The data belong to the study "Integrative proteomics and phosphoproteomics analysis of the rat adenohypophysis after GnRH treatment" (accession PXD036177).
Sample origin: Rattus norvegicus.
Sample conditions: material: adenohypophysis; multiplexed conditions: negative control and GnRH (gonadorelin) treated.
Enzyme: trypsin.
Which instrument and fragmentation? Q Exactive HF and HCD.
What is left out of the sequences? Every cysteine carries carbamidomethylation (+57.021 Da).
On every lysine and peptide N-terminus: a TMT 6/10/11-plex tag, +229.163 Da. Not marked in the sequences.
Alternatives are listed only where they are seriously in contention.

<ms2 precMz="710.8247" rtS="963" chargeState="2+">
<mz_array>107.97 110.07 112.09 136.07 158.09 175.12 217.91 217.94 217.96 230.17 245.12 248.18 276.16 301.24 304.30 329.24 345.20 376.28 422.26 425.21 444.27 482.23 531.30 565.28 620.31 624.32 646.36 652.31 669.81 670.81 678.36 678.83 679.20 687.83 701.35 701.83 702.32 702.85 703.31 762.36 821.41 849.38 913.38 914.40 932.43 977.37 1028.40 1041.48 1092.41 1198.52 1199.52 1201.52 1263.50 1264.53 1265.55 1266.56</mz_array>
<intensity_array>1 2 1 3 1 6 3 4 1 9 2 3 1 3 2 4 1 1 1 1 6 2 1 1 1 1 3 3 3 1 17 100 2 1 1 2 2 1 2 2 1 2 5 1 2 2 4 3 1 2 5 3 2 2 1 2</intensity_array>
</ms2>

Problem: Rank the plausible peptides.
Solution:
1. VDSCASM(+15.99)YSR: very high, 99%

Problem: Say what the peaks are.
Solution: 678.83 = prec-CH4SO^2+, 230.17 = intact tag, 175.12 = y1, 444.27 = b2, 913.38 = y8-CH4SO, 329.24 = b1, 1028.40 = y9-CH4SO, 301.24 = a1, 136.07 = imm. Y, 849.38 = b6, 702.32 = prec-NH3^2+, 245.12 = y2-NH3, 701.83 = prec-H2O^2+, 977.37 = y8, 932.43 = b7-CH4SO, 762.36 = b5, 112.09 = imm. R-NH3, 158.09 = y1-NH3, 425.21 = y3, 531.30 = b3, 1092.41 = y9